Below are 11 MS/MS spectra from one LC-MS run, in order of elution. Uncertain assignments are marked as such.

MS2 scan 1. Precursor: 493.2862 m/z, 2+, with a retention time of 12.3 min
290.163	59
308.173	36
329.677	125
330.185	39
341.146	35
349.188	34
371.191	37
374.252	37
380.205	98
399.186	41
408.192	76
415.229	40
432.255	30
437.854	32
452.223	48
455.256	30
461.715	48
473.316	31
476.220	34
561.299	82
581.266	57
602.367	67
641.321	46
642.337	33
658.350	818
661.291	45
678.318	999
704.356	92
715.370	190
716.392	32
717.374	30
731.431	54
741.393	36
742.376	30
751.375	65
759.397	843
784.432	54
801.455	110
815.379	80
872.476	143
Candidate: IITPEEKR
Est. probability: 90%
Chemical formula: C43H76N12O14 | Calculated monoisotopic mass: 984.5604 Da | Intensity explained: 48% | Cleavages seen: 5 of 7 | Order taken from the database: E6-R8
Annotation:
759.397	y6
658.350	y5
872.476	y7
329.677	y5^2+
380.205	y6^2+
561.299	y4
641.321	y5-17
415.229	y3-17
371.191	y6-18^2+
741.393	y6-18
742.376	y6-17
432.255	y3

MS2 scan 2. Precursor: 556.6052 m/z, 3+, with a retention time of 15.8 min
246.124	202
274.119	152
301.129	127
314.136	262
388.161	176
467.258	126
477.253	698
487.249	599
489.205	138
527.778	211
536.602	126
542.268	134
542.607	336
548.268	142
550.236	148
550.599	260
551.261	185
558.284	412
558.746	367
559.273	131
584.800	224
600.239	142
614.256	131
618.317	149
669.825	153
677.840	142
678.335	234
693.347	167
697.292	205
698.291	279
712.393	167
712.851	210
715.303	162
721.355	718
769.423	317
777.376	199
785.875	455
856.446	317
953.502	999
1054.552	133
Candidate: not identified

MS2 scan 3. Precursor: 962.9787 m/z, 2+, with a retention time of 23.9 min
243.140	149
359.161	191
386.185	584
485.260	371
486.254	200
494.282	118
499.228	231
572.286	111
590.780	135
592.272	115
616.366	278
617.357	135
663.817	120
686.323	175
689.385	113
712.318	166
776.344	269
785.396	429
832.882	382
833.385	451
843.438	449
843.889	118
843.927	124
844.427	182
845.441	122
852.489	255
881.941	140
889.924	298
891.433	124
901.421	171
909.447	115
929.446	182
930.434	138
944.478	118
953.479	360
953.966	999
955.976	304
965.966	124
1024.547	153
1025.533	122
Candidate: no reliable match

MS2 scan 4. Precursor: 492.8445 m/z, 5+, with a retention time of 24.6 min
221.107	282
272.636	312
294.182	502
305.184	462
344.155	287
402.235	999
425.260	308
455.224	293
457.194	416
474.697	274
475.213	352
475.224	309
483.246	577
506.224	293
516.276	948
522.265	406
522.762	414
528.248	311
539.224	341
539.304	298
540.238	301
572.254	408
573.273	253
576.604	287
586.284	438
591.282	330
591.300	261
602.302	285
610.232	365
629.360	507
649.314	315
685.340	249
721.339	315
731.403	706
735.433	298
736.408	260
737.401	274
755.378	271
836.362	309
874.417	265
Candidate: not identified

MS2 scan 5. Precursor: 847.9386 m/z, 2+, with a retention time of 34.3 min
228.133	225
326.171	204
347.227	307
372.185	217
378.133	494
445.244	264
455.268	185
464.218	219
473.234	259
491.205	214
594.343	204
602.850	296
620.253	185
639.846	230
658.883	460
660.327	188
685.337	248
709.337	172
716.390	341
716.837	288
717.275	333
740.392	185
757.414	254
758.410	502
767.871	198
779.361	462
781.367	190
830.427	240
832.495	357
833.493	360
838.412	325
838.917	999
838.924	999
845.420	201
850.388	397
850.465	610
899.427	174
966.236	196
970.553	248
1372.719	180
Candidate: no peptide assigned

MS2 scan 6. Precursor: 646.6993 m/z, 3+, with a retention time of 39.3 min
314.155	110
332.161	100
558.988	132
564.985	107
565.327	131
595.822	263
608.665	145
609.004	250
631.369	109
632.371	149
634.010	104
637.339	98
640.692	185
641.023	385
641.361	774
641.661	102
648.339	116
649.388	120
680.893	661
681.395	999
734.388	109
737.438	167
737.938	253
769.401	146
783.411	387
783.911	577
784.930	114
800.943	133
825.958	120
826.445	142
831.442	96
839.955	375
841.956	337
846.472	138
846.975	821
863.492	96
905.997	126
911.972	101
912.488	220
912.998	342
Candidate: unknown

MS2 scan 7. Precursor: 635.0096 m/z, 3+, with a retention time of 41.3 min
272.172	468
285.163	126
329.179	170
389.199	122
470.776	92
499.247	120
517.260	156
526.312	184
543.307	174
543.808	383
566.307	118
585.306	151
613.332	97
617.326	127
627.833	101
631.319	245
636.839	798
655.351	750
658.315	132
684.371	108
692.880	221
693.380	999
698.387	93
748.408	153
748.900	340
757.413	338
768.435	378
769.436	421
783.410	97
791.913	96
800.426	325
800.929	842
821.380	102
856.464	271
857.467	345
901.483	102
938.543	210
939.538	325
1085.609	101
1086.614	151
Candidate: unidentified
Several fragments fit a peptide of similar m/z: TSISQLGEFGLIEHLTR (3+), giving b5 517.260, y4 526.312, y5 655.351, y6 768.435, y8 938.543, y9 1085.609

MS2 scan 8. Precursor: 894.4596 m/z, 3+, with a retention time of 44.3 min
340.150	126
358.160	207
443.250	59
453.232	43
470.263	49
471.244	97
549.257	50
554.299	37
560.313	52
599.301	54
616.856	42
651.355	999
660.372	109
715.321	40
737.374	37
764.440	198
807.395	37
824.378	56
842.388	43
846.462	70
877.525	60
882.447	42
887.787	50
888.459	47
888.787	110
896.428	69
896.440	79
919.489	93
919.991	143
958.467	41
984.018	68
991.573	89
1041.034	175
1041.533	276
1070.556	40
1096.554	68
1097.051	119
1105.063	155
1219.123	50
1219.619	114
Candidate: no confident match
Several fragments fit a peptide of similar m/z: ELDLQNEFEEISIQNLIPEHLR (3+), giving b3 358.160, b4 471.244, b5 599.301, y5 651.355, y6 764.440, b7 842.388, y7 877.525, y8 991.573

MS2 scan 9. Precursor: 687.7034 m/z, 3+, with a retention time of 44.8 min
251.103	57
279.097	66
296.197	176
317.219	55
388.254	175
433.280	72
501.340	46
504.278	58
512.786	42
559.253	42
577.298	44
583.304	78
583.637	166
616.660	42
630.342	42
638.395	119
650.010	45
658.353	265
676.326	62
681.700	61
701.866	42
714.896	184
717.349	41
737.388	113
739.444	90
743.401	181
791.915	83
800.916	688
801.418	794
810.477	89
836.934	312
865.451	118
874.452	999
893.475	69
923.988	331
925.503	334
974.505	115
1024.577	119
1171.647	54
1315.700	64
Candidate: unknown

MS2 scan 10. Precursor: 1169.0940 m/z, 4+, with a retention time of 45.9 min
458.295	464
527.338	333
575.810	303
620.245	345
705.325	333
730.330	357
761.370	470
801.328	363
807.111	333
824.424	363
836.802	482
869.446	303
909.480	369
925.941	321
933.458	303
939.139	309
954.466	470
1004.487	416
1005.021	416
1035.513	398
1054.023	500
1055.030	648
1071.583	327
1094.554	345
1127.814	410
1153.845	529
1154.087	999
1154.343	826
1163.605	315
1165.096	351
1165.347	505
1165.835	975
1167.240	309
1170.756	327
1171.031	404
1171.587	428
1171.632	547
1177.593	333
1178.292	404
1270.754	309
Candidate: none found

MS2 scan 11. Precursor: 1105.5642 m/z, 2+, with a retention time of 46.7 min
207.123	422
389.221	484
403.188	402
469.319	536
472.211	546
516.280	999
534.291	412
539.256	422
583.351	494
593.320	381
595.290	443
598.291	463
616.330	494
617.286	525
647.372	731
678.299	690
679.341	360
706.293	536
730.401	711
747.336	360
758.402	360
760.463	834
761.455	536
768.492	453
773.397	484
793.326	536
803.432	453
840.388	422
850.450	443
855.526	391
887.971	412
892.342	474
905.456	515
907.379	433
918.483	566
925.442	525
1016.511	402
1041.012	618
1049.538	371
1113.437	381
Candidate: unknown

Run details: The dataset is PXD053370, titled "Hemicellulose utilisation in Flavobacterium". Species: Flavobacterium sp. F52. Experimental condition: strain: DSM2064 (UW101); material: whole cells; medium: minimal A medium with xyloglucan. Protein cleavage by trypsin. Data acquired on Orbitrap Fusion.